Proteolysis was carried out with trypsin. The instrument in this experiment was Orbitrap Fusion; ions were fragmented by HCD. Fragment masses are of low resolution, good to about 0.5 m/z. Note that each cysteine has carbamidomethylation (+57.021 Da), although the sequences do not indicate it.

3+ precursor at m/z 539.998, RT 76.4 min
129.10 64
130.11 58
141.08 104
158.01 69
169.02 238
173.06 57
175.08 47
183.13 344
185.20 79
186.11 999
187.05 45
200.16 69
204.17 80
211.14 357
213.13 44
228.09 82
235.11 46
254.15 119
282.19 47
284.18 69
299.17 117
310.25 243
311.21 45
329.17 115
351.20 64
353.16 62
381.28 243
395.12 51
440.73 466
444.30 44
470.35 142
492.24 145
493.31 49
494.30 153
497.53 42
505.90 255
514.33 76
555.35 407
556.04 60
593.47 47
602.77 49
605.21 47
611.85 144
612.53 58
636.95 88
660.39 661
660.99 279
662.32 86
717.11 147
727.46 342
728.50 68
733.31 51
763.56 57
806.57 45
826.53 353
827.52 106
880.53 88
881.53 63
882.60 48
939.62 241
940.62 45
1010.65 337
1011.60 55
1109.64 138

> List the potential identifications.
ANLPIVAIVGRPNVGK, probability 0.99

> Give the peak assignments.
129.10 -> y1-H2O; 169.02 -> b2-NH3; 186.11 -> b2; 204.17 -> y2; 282.19 -> b3-NH3; 299.17 -> b3; 440.73 -> y13 3+; 470.35 -> y9 2+; 492.24 -> b5-NH3; 493.31 -> b5-NH3 13C; 505.90 -> y10 2+; 514.33 -> y5; 555.35 -> y11 2+; 611.85 -> y12 2+; 660.39 -> y13 2+; 717.11 -> y14 2+; 727.46 -> y7; 728.50 -> y7 13C; 826.53 -> y8; 827.52 -> y8 13C; 939.62 -> y9; 940.62 -> y9 13C; 1010.65 -> y10; 1011.60 -> y10 13C; 1109.64 -> y11